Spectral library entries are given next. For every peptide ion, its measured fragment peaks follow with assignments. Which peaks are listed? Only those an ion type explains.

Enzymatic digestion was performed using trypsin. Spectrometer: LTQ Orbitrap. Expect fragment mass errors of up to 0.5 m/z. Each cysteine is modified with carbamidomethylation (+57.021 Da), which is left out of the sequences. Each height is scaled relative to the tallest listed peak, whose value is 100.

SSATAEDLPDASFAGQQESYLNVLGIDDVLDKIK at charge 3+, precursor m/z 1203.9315
* 757.25[7] "b8-18"
* 758.23[3] "b8-18 isotope"
* 945.51[2] "y8"
* 1124.18[10] "y20^2"
* 1312.10[3] "y24^2"
* 1409.36[4] "y26-18^2"
* 1418.33[100] "y26^2"
* 1474.82[16] "y27^2"
* 1532.73[16] "y28^2"
* 1596.79[11] "y29^2"
* 1632.65[4] "y30^2"
P(correct): 99%

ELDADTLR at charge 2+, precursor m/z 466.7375
* 175.00[27] "y1"
* 288.31[30] "y2"
* 389.32[63] "y3"
* 390.33[12] "y3 isotope"
* 457.65[86] "p-18^2"
* 504.38[100] "y4"
* 505.44[18] "y4 isotope"
* 575.40[19] "y5"
* 576.56[4] "y5 isotope"
* 627.32[27] "b6-18"
* 628.35[5] "b6-18 isotope"
* 690.52[33] "y6"
* 691.54[8] "y6 isotope"
P(correct): 99%

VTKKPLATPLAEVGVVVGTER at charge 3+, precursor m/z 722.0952
* 405.24[15] "y3"
* 444.22[9] "y4-18 or b13-18^3"
* 462.17[45] "y4"
* 463.10[6] "y4 isotope"
* 543.29[5] "y5-18"
* 561.27[28] "y5"
* 562.29[8] "y5 isotope"
* 642.34[4] "y6-18"
* 660.31[19] "y6"
* 661.31[8] "y6 isotope"
* 675.02[76] "b13^2"
* 703.21[14] "b14^2"
* 710.46[15] "a7"
* 738.54[4] "b7"
* 743.93[5] "b15-18^2"
* 753.20[48] "b15^2"
* 759.35[13] "y7"
* 760.38[5] "y7 isotope"
* 798.30[5] "y8-18"
* 802.26[27] "b16^2"
* 816.30[37] "y8"
* 817.42[13] "y8 isotope"
* 839.44[5] "b8"
* 852.11[100] "b17^2"
* 880.67[35] "b18^2"
* 995.52[6] "b20^2"
P(correct): 99%

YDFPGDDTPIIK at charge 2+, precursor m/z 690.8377
* 251.04[2] "a2"
* 278.95[12] "b2"
* 425.92[19] "b3"
* 427.08[5] "b3 isotope"
* 470.25[8] "y4"
* 471.23[2] "y4 isotope"
* 478.34[27] "y9^2"
* 523.15[3] "b4"
* 551.92[100] "y10^2"
* 571.31[7] "y5"
* 572.27[2] "y5 isotope"
* 580.15[2] "b5"
* 681.94[30] "p-18^2"
* 801.33[2] "y7"
* 858.34[7] "y8"
* 859.40[3] "y8 isotope"
* 893.29[3] "b8-18"
* 911.11[7] "b8"
* 955.36[99] "y9"
* 956.40[46] "y9 isotope"
* 1102.33[7] "y10"
* 1216.29[2] "b11-18"
P(correct): 99%

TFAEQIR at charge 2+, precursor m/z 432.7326
* 175.05[3] "y1"
* 221.07[39] "a2"
* 248.93[38] "b2"
* 288.10[3] "y2"
* 319.97[7] "b3"
* 416.23[6] "y3"
* 417.37[1] "y3 isotope"
* 423.96[17] "p-18^2"
* 545.28[11] "y4"
* 546.39[3] "y4 isotope"
* 616.21[100] "y5"
* 617.30[30] "y5 isotope"
* 690.12[3] "b6"
* 691.19[1] "b6 isotope"
P(correct): 98%